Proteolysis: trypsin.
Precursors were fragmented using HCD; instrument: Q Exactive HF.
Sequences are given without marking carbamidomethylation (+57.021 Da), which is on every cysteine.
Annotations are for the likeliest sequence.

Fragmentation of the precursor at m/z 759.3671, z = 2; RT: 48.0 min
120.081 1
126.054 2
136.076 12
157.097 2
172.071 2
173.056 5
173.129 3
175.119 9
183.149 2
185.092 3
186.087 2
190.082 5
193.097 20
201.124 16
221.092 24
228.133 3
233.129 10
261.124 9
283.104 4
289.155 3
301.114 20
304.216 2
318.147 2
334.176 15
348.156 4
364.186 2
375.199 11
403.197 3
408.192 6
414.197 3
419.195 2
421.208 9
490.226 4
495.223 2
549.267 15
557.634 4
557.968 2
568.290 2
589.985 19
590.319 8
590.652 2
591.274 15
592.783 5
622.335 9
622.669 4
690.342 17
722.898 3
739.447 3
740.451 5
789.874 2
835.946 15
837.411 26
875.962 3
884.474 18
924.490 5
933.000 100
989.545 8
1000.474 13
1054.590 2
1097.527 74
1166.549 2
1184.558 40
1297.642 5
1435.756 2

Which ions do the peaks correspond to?
120.081 is immonium F, 136.076 is immonium Y, 157.097 is int. SP-CO, 173.129 is int. IS-CO, 175.119 is y1, 185.092 is int. SP, 193.097 is a2, 201.124 is int. IS, 221.092 is b2, 233.129 is int. PY-CO, 261.124 is int. PY, 334.176 is b3, 348.156 is int. SPY, 364.186 is int. YIS, 375.199 is y3, 403.197 is b4-H2O, 408.192 is int. PYF, 421.208 is b4, 490.226 is y4, 495.223 is int. SPYF, 549.267 is y9++, 591.274 is y5, 592.783 is y10++, 690.342 is y6, 837.411 is y7, 1000.474 is y8, 1097.527 is y9, 1166.549 is y10-H2O, 1184.558 is y10, 1297.642 is y11

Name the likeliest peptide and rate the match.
{"GYISPYFVTDAER": "high"}

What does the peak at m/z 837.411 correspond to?
Peak m/z 837.411 -> y7: the last 7 residues (FVTDAER), charge 1+.

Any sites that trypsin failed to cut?
None present.